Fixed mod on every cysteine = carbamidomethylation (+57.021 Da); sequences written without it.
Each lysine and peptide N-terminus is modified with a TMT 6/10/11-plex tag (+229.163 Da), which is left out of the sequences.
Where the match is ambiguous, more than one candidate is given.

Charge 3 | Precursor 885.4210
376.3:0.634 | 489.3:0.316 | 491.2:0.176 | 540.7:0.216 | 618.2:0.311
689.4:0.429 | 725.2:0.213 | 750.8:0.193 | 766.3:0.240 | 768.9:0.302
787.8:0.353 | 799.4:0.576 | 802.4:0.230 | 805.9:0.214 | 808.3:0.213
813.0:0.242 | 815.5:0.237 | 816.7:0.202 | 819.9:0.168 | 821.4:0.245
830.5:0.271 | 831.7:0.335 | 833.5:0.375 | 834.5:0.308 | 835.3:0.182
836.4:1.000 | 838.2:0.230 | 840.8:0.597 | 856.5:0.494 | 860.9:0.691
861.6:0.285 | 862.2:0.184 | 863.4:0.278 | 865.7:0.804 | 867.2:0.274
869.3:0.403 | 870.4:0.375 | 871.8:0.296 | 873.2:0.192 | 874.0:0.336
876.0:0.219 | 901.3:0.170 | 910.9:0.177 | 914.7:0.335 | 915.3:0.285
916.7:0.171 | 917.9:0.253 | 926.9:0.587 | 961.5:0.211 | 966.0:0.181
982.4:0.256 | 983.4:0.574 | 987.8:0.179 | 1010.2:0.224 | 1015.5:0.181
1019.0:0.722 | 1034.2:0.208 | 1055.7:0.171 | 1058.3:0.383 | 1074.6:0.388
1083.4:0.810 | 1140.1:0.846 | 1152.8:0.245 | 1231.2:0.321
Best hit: unknown
Precursor neutral mass: 2653.241 Da

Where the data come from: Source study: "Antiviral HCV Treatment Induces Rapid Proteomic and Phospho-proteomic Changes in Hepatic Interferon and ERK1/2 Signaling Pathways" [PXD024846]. Taxon: Homo sapiens. Lysates reduced, alkylated, methanol/chloroform precipitated, LysC/trypsin digested, TMT10plex labelled, pooled; Fe-NTA phosphopeptide enrichment; nanoLC C18 Orbitrap, SPS-MS3 (HCD) and a second HCD-MS2 ion-trap analysis. Acquisition was done on Orbitrap Fusion. Fragment m/z values are accurate only to about 0.5.